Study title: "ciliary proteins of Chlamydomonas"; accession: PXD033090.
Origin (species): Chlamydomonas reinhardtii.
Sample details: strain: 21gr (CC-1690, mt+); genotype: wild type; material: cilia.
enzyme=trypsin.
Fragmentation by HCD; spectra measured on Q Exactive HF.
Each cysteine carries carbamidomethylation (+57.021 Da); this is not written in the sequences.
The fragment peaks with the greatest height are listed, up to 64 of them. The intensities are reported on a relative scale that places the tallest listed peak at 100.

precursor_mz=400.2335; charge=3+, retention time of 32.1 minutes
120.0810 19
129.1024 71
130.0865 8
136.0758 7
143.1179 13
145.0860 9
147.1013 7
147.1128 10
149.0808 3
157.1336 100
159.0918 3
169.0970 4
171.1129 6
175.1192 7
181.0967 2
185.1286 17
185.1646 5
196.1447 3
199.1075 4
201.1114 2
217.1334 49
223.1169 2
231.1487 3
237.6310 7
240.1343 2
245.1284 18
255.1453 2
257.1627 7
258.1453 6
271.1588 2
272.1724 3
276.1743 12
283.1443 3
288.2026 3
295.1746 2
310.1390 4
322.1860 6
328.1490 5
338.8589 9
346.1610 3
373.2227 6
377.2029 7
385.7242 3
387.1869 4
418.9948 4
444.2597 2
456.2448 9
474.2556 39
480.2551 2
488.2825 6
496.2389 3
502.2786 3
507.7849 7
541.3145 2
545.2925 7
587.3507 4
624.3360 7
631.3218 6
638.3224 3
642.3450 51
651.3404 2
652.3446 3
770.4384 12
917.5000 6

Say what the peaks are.
y1	147.1128
y3	377.2029
y4	474.2556
y4++	237.6310
y5	545.2925
y6	642.3450
y7	770.4384
y7++	385.7242
y8	917.5000
y9++	507.7849
y9+++	338.8589
b2	185.1286
y1-H2O	129.1024
y1-NH3	130.0865
y2-H2O	258.1453
y4-H2O	456.2448
y6-H2O	624.3360
a2	157.1336
int(PA)	169.0970
int(PT-CO)	171.1129
int(PT-H2O)	181.0967
int(PT)	199.1075
int(PF-CO)	217.1334
int(PF)	245.1284
int(PTE-H2O)	310.1390
int(PTE)	328.1490
int(PFK)	373.2227
int(FKPA)	444.2597
int(PAPTE)	496.2389
int(PFKPA)	541.3145
Imm-F	120.0810

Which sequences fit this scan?
ALPFKPAPTEK
Reliability: 0.99